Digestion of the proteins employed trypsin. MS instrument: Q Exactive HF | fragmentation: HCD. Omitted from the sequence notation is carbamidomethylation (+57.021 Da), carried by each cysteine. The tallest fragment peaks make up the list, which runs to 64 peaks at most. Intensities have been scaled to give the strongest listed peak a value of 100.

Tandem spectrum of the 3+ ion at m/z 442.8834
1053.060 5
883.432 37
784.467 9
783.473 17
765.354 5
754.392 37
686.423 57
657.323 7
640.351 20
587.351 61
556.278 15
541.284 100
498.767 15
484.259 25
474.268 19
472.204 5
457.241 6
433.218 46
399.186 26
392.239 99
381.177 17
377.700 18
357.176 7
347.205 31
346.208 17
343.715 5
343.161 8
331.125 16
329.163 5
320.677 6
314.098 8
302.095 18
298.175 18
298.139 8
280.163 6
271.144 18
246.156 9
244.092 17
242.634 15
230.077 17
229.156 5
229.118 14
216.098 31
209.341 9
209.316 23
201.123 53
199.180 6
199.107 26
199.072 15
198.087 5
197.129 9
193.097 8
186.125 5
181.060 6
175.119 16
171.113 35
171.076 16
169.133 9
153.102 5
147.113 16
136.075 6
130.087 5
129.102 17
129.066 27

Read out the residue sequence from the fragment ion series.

A precursor at m/z 442.8834 with charge 3+ means a neutral mass of 1325.628 Da.

The y series goes from the C-terminus, and its starting value is water plus a proton (19.018):
y1 175.119: +156.101 = R
y2 246.156: +71.037 = A
y3 347.205: +101.049 = T
y4 484.259: +137.054 = H
y5 541.284: +57.025 = G
y6 640.351: +99.067 = V
y7 754.392: +114.041 = N
y8 883.432: +129.040 = E
From: last y ion; to: whole peptide (MH+); difference: 443.20 = unidentified residues

The b ions, taken from the N-terminus, build up from a proton (1.007):
b2 216.098: +215.091 = a gap consistent with N + T, or Q + S
b3 331.125: +115.027 = D

Joining the ladders at b 331.125 and y 883.432: 113.09 = L/I

So far the sequence reads <gap 215.091>DLENVGHTAR, with masses in place of the unread parts. L = Leu or Ile.

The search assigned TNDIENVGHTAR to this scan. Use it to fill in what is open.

215.091 = TN (calculated 215.091)
Peptide mass: 1325.632 Da (calculated).

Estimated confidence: near certain, 99%
Peak assignments: {"175.12": "y1", "198.09": "b2-H2O", "199.07": "b2-NH3", "216.10": "b2", "242.63": "y4²⁺", "246.16": "y2", "271.14": "y5²⁺", "314.10": "b3-NH3", "320.68": "y6²⁺", "331.13": "b3", "343.16": "NDI internal", "347.21": "y3", "357.18": "IEN internal", "377.70": "y7²⁺", "433.22": "y8-H2O²⁺", "472.20": "NDIE internal", "484.26": "y4", "498.77": "y9²⁺", "541.28": "y5", "556.28": "y10²⁺", "640.35": "y6", "754.39": "y7", "883.43": "y8"}